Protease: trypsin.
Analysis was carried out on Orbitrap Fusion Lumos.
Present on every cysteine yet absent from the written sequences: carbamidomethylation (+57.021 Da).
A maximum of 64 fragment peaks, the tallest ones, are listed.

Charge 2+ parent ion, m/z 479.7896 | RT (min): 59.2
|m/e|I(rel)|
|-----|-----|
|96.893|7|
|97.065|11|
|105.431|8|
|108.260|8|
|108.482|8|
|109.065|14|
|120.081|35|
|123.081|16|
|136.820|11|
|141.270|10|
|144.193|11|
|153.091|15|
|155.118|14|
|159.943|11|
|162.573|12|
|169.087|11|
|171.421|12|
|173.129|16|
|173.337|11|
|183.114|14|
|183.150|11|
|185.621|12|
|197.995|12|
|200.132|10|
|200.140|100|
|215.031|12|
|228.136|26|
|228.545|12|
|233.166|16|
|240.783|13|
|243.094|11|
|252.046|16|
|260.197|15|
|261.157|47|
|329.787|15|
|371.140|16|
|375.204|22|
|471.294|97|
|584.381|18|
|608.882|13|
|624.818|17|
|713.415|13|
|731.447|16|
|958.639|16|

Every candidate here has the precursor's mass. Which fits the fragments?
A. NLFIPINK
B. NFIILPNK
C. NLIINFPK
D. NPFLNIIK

The answer is A.

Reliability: high, 95%
Marked peaks: immonium F 120.081, a2 200.140, b2 228.136, y2 261.157, b3 375.204, y4 471.294, y5 584.381, y6 731.447